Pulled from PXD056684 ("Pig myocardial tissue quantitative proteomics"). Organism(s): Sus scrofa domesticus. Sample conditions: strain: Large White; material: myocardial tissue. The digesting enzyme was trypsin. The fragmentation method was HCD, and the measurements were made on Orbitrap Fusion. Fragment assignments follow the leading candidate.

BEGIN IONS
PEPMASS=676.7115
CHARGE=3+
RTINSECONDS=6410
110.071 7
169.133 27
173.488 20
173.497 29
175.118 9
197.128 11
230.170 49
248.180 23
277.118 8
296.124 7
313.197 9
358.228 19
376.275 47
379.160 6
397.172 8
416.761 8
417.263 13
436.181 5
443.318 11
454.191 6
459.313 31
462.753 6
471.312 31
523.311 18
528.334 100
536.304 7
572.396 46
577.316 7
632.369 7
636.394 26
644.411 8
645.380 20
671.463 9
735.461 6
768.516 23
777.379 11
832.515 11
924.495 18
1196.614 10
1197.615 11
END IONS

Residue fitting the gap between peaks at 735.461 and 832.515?
gap=97.054; residue=proline (P); residue mass=97.053

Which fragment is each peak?
y1 +K(+229.16) 376.275, y2 +M(+15.99) 523.311, y3 +L 636.394, y4 +V 735.461, y5 +P 832.515, y5++ 416.761, b2 +(+229.16)-AG 358.228, b3 +I 471.312, b4 +G 528.334, b8 924.495, b11 +ASN 1196.614, y2-CH4SO 459.313, y3-CH4SO 572.396, y4-CH4SO 671.463, y5-CH4SO 768.516, a3 443.318, int(PV-CO) 169.133, int(PV) 197.128, int(PPSD) 397.172, tag ion 230.170, b11 isotope 1197.615

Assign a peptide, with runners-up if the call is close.
(+229.16)-AGIGPPSDASNPVLM(+15.99)K(+229.16)
ID confidence: 0.99